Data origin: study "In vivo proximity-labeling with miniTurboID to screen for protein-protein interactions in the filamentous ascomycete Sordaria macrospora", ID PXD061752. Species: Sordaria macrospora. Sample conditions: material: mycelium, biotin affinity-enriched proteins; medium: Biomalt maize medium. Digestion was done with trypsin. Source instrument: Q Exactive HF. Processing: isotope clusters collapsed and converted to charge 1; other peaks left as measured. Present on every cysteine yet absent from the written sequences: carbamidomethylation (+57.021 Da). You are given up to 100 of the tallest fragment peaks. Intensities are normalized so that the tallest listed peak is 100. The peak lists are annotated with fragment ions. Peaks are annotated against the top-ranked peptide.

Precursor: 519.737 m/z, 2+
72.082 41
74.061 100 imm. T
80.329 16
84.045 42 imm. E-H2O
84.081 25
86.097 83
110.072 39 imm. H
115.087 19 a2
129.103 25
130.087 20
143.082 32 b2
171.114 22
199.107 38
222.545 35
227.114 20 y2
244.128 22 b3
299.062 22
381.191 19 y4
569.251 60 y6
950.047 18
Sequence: AATPEGMGPHA [confident]
Modified residues: none
Calculated monoisotopic mass: 1037.4600 Da
Intensity explained: 51%
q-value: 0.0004
Protein: alcohol dehydrogenase (SMACR_02442, A0A8S8ZTK0)
Protein's organism: Sordaria macrospora
Measured neutral mass: 1037.459 Da